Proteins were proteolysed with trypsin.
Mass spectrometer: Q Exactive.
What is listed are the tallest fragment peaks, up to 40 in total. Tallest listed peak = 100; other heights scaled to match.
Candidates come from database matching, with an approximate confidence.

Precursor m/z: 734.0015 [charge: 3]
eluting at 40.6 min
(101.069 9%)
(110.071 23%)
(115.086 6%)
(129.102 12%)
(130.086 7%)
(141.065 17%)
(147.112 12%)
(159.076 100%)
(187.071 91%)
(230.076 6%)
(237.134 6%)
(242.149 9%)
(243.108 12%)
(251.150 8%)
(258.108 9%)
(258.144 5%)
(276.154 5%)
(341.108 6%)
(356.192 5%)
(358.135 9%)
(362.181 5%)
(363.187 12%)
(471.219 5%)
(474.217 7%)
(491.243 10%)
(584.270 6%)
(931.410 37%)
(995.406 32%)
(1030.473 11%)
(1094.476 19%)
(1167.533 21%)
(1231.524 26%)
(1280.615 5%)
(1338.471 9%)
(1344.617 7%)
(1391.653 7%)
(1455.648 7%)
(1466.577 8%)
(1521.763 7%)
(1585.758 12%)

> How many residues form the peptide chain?
20 residues.

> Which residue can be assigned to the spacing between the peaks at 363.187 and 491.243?
The residue mass of glutamine (Q) is 128.059, which matches the gap of 128.056.

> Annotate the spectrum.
[(147.112, "y1"), (276.154, "y2"), (363.187, "y3"), (491.243, "y4"), (995.406, "y9"), (1094.476, "y10"), (1231.524, "y11"), (1344.617, "y12"), (1585.758, "y14"), (187.071, "b2"), (258.108, "b3"), (129.102, "y1-H2O"), (130.086, "y1-NH3"), (258.144, "y2-H2O"), (474.217, "y4-NH3"), (931.410, "y9-CH4SO"), (1030.473, "y10-CH4SO"), (1167.533, "y11-CH4SO"), (1280.615, "y12-CH4SO"), (1455.648, "y13-NH3"), (1521.763, "y14-CH4SO"), (159.076, "a2"), (230.076, "internal DN"), (237.134, "internal HV"), (242.149, "internal QL"), (243.108, "internal NQ"), (251.150, "internal LH"), (356.192, "internal NQL"), (358.135, "internal DNQ"), (471.219, "internal DNQL"), (101.069, "imm(Q)"), (110.071, "imm(H)")]

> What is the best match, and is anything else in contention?
DAADNQLQLHVGANM[Oxidation]DQSEK (confidence 99%)